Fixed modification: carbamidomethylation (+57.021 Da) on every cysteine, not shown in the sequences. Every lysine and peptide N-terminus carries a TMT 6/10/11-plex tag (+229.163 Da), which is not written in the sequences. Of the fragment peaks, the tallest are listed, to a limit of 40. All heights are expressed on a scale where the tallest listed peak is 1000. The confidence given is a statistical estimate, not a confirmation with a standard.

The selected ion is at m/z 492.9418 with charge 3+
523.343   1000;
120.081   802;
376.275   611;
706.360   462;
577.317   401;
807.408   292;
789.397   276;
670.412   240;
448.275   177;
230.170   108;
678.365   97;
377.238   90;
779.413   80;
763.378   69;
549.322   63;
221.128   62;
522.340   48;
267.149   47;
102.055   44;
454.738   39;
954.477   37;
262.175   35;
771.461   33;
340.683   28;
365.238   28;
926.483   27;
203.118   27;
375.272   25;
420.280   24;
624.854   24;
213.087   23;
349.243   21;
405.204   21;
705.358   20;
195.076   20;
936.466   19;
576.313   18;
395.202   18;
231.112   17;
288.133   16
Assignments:
y1 +K	376.275
y2 +F	523.343
y2^2+	262.175
y3 +F	670.412
y4 +T	771.461
b1 +F	377.238
b2 +A	448.275
b3 +E	577.317
b4 +E	706.360
b5 +T	807.408
b6 +F	954.477
b5-H2O	789.397
b6-H2O	936.466
a1	349.243
a2	420.280
a3	549.322
a4	678.365
a5	779.413
a6	926.483
immonium E	102.055
immonium F	120.081
intact tag	230.170
Best hit: FAEETFFK [99%]
PTMs: only the fixed ones; Precursor mass error: -2.1 ppm; Explained intensity: 90%; Bond coverage: 7 of 7; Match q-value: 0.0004; From protein: Calnexin-like protein (CTHT_0053590, G0SBH4); Protein positions: 439-446; Protein's organism: Chaetomium thermophilum; Precursor neutral mass: 1475.804 Da

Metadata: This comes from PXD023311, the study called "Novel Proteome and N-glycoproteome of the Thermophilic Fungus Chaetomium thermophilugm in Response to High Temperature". The sample under study is from Thermochaetoides thermophila. Sample details: strain: CGMCC 3.17990; material: mycelium; medium: CCM medium; time: 3 days growth; temperature: 30, 50 and 55 °C mixed in one TMT set; fraction: 2. Protein digestion was performed with trypsin. MS instrument: Q Exactive Plus | fragmentation: HCD.